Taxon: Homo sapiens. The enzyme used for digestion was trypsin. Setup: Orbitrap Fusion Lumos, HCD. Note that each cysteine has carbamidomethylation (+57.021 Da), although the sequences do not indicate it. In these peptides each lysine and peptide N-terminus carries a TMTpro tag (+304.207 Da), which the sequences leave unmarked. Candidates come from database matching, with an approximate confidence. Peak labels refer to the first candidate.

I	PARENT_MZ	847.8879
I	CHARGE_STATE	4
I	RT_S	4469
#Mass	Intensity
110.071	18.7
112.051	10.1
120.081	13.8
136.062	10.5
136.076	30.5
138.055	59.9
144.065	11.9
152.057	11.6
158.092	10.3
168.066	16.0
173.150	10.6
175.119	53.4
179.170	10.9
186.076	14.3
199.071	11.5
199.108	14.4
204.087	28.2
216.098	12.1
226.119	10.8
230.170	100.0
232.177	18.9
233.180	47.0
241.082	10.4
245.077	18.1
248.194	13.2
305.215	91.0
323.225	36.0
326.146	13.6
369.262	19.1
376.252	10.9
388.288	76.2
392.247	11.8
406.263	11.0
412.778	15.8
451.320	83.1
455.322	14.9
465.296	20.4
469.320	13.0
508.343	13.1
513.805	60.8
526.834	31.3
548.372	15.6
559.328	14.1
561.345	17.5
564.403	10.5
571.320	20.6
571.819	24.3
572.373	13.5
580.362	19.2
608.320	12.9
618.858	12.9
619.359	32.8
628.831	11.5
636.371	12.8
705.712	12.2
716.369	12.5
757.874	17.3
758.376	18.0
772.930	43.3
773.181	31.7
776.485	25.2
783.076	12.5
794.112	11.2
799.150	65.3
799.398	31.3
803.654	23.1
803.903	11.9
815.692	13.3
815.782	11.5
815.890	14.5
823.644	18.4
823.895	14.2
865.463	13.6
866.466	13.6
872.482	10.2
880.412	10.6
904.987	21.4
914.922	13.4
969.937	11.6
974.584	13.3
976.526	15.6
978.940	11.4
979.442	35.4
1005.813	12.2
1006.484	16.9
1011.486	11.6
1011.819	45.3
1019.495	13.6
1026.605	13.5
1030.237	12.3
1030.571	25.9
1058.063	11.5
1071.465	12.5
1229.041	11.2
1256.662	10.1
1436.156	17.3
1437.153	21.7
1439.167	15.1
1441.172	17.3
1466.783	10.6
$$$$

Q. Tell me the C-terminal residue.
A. That is arginine (R).

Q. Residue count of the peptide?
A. 19 amino acid residues.

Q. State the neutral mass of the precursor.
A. Multiplying (m/z − 1.00728) by 4 gives a neutral mass of 3387.522 Da.

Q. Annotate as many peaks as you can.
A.
175.12 → y1 +R
1026.61 → y5
513.81 → y5(2+)
571.32 → y6(2+) +D
1256.66 → y7 +D
628.83 → y7(2+)
757.87 → y9(2+) +EE
369.26 → b1(2+) +K
412.78 → b2(2+) +S
469.32 → b3(2+) +L
526.83 → b4(2+) +D
158.09 → y1-17
978.94 → y13-98(2+)
561.35 → b5-98(2+)
618.86 → b6-98(2+)
136.08 → imm. Y
305.22 → whole tag
571.82 → y6(2+) iso1
758.38 → y9(2+) iso1

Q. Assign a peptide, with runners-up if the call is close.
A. KSLDS[Phospho]DES[Phospho]EDEEDDYQQKR 0.99